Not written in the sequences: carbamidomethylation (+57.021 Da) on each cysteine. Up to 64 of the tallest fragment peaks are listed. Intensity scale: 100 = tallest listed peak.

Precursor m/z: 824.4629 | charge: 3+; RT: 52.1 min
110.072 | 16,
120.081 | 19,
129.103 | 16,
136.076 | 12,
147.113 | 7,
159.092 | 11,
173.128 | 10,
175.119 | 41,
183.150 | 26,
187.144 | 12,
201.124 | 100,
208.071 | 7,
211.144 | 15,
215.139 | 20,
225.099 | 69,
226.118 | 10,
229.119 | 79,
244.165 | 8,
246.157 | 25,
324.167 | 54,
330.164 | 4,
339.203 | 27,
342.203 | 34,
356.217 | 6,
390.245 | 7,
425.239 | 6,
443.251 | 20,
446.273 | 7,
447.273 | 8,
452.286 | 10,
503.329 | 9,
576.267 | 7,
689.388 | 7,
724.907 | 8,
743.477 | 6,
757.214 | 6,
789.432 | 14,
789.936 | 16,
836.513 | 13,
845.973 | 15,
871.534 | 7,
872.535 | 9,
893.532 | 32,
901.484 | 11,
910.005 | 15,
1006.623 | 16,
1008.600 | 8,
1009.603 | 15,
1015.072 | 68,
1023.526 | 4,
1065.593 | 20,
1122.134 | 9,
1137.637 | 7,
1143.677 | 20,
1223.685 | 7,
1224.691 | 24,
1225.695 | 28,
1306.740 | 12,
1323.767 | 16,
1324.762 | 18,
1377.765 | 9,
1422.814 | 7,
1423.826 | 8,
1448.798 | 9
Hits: {"DILTPIQIEAAYHLGPHVISKR": "firm"}
PTMs: none; Elemental formula: C113H183N31O31; Share of listed intensity explained: 63%; Backbone bonds with an ion: 16 of 21; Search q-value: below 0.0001; Organism: Homo sapiens; Observed mass: 2470.367 Da
Ion assignments:
m/z 110.072: immonium H
m/z 136.076: immonium Y
m/z 175.119: y1
m/z 183.150: int PI-CO
m/z 187.144: int LT-CO
m/z 201.124: a2
m/z 211.144: int PI
m/z 215.139: int LT
m/z 229.119: b2
m/z 339.203: int PIQ
m/z 342.203: b3
m/z 390.245: y3
m/z 425.239: b4-H2O
m/z 443.251: b4
m/z 447.273: y8 2+
m/z 452.286: int PIQI
m/z 503.329: y4
m/z 689.388: y12 2+
m/z 724.907: y13 2+
m/z 789.432: y14 2+
m/z 789.936: b14 2+
m/z 836.513: y7
m/z 845.973: y15 2+
m/z 893.532: y8
m/z 901.484: y16-NH3 2+
m/z 910.005: y16 2+
m/z 1006.623: y9
m/z 1015.072: y18 2+
m/z 1065.593: y19 2+
m/z 1122.134: y20 2+
m/z 1143.677: y10
m/z 1306.740: y11
m/z 1377.765: y12
m/z 1448.798: y13

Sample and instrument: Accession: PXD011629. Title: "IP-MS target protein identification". Sample conditions: material: SDS-PAGE gel band of immunoprecipitate; treatment: immunoprecipitation with monoclonal antibody; extract: antibody pull-down, in-gel digest. Digestion enzyme: trypsin. Fragmentation by HCD.